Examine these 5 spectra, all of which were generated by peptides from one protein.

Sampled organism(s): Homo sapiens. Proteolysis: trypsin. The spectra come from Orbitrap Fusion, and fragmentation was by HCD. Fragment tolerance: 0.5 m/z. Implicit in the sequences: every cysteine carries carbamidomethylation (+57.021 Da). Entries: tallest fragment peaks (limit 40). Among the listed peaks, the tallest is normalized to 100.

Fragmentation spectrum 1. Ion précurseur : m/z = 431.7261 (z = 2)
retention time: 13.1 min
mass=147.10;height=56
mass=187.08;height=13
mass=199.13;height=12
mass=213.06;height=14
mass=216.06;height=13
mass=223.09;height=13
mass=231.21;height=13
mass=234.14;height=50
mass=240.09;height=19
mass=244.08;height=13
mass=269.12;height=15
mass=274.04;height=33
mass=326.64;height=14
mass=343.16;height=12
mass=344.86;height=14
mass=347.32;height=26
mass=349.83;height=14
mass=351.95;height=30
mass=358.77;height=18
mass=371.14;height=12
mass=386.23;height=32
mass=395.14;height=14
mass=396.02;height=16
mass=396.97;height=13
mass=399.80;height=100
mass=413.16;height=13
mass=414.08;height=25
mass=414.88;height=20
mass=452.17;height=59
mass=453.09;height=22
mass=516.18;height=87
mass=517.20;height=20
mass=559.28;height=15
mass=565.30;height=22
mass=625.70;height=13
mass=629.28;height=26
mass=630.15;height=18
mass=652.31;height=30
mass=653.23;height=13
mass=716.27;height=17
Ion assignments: y1 = 147.10, y2 = 234.14, y3 = 347.32, y5 = 559.28, b4 = 516.18, b5 = 629.28, b6 = 716.27, b4 13C = 517.20
Matches:
1) M(+15.99)RPDLSK (98%)

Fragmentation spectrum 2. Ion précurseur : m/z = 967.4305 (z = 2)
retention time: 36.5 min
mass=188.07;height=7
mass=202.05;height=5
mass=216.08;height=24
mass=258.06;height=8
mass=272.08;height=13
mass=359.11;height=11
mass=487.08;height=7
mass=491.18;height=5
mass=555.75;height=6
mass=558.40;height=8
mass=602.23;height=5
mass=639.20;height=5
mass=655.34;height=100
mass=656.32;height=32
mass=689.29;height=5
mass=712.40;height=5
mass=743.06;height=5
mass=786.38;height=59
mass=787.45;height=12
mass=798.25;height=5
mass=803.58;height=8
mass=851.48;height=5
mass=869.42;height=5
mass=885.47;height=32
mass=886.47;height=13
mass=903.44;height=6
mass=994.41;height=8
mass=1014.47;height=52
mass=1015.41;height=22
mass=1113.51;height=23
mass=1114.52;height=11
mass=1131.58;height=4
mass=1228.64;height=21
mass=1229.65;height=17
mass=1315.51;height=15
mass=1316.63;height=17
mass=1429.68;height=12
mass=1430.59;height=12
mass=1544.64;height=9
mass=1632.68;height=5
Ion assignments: y2 = 272.08, y3 = 359.11, y5 = 558.40, y6 = 655.34, y7 = 786.38, y8 = 885.47, y9 = 1014.47, y10 = 1113.51, y11 = 1228.64, y12 = 1315.51, y13 = 1429.68, y14 = 1544.64, b2 = 216.08, b5-H2O = 487.08, b6-NH3 = 602.23, b7-NH3 = 689.29, b9-NH3 = 903.44, b11-NH3 = 1131.58, b14-NH3 = 1430.59, a2 = 188.07, y6 13C = 656.32, y7 13C = 787.45, y8 13C = 886.47, y9 13C = 1015.41, y10 13C = 1114.52, y11 13C = 1229.65
Matches:
1) NTSSDNSDVEVMPAQSPR (99%)

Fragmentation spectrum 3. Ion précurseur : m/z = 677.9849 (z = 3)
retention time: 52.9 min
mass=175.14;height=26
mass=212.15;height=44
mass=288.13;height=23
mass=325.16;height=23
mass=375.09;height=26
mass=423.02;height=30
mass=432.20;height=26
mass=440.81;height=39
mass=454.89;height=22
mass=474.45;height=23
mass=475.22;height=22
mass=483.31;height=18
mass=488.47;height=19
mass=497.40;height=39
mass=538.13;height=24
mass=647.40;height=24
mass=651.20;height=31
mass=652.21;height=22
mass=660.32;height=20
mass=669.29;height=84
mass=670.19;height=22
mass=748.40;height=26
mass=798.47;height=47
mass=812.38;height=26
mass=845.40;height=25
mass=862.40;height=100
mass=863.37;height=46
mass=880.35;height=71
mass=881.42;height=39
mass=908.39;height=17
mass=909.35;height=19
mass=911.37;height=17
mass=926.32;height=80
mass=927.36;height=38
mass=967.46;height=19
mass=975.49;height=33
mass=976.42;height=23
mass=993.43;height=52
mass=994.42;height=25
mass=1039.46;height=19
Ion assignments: y1 = 175.14, y2 = 288.13, y6 = 812.38, y7 = 926.32, y8 = 1039.46, b6 = 538.13, b7 = 669.29, b9 = 880.35, b9^2+ = 440.81, b10 = 993.43, b10^2+ = 497.40, y7-H2O = 908.39, y7-NH3 = 909.35, b7-H2O = 651.20, b7 13C = 670.19, b9 13C = 881.42, y7 13C = 927.36, b10 13C = 994.42
Matches:
1) GAGHTNMPNLLNTM(+15.99)M(+15.99)ELR (99%)

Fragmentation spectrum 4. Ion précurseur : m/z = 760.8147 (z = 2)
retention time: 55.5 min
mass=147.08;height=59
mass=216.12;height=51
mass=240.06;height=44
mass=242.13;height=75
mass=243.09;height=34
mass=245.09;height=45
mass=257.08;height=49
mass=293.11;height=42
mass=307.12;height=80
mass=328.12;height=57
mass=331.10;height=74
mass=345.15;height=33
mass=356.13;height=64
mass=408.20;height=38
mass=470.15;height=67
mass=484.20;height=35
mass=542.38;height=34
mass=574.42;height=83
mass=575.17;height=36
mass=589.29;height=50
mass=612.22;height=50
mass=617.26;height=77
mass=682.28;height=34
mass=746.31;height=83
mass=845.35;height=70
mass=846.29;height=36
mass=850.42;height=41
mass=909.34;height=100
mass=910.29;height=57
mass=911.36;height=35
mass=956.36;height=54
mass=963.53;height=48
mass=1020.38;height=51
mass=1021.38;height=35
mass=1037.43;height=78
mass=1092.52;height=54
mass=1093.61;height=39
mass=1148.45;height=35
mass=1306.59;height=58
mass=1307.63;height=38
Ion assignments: y1 = 147.08, y2 = 307.12, y3 = 470.15, y4 = 617.26, y5 = 746.31, y6 = 909.34, y7 = 1037.43, b3 = 356.13, b4 = 484.20, b5 = 612.22, a3 = 328.12, y6 13C = 910.29
Matches:
1) (-17.03)-QMIQQYEM(+15.99)YCK (99%)

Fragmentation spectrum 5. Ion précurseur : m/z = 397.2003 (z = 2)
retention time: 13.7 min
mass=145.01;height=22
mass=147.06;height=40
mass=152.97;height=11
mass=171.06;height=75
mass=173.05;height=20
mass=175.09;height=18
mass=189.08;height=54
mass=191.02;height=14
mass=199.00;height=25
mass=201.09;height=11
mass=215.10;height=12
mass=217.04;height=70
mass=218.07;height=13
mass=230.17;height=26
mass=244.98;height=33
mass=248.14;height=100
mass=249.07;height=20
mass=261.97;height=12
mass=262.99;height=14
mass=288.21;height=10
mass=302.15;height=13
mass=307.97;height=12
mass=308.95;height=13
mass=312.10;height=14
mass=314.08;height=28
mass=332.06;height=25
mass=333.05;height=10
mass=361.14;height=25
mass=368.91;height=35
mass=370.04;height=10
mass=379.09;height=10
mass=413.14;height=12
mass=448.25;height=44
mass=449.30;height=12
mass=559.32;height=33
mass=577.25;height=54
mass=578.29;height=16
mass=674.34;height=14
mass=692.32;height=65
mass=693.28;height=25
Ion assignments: y1 = 147.06, y2 = 248.14, y3 = 361.14, y4 = 448.25, y5 = 577.25, y6 = 692.32, b2 = 217.04, y6-H2O = 674.34, b2-H2O = 199.00, a2 = 189.08, y4 13C = 449.30, y5 13C = 578.29, y6 13C = 693.28
Matches:
1) TDESLTK (99%)

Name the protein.
Chromodomain-helicase-DNA-binding protein 8 (CHD8, Q9HCK8).